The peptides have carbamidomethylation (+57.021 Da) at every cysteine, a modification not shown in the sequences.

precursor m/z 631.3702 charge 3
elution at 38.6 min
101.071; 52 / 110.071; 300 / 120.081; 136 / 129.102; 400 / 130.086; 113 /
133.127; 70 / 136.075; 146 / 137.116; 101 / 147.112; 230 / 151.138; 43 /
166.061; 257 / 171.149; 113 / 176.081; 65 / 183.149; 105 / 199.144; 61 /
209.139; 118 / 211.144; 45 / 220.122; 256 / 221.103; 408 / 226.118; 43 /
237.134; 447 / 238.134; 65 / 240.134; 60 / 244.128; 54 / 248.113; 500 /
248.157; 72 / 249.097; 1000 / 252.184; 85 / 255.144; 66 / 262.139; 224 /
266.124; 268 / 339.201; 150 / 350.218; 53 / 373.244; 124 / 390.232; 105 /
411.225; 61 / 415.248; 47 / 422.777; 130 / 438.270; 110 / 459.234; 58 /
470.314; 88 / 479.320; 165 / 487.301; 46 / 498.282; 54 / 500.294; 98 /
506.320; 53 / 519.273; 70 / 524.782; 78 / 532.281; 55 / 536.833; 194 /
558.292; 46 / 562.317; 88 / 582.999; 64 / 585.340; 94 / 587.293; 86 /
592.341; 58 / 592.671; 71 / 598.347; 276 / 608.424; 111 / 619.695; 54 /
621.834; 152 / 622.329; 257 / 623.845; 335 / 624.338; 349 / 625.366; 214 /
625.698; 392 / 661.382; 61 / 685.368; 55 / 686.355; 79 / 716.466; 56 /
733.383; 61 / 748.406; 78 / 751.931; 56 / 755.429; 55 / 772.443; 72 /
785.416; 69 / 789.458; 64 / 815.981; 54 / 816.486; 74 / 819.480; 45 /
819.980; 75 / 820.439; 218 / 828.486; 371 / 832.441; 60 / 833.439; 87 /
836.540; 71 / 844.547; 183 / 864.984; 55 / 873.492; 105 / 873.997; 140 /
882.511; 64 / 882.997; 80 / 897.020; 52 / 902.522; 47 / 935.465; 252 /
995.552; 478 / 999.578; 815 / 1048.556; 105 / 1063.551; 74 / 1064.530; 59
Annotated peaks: 110.071 = immonium H; 129.102 = y(1)-H2O; 130.086 = y(1)-NH3; 147.112 = y(1); 209.139 = a(2); 237.134 = b(2); 244.128 = y(2)-H2O; 262.139 = y(2); 350.218 = b(3); 390.232 = y(3); 422.777 = b(7)++; 459.234 = y(8)-H2O++; 470.314 = b(8)-H2O++; 479.320 = b(8)++; 506.320 = b(4); 519.273 = y(4); 524.782 = y(9)++; 536.833 = b(9)++; 598.347 = y(15)+++; 625.366 = p-H2O+++; 625.698 = p-NH3+++; 751.931 = b(13)++; 815.981 = b(14)++; 816.486 = b(14)++ isotope; 819.480 = y(14)-H2O++; 819.980 = y(14)-NH3++; 820.439 = y(7); 828.486 = y(14)++; 844.547 = b(7); 864.984 = b(15)-NH3++; 873.492 = b(15)++; 873.997 = b(15)++ isotope; 897.020 = y(15)++; 935.465 = y(8); 1048.556 = y(9)
Leading candidate: VHLRPLKLDSTLEKDK
Certainty: 99%
Lower-ranked matches: -
Chemical formula: C84H146N24O25; Theoretical neutral mass: 1891.0891 Da; Precursor error: -0.2 ppm; Share of listed intensity explained: 38%; Protein: Mitochondrial inner membrane m-AAA protease component AFG3L2 (AFG3L2, Q9Y4W6); Residues: 489-504; Precursor neutral mass: 1891.089 Da; Stretches of unproven order: P5-K7, S10-L12
Likely also present: QHPIQVFYTK (2+), giving 248.157 = y(2); 266.124 = b(2); 411.225 = y(3); 558.292 = y(4); 785.416 = y(6); 995.552 = y(8)

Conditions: The sample originates from Homo sapiens. The sample: extract: whole proteome; method: triplex SILAC (light/medium/heavy), basic reversed-phase fractionation, Q Exactive; silac mix: light lenalidomide 1 uM, medium lenalidomide 10 uM, heavy DMSO; fraction: 12. The digest was prepared with trypsin. Fragmentation | HCD.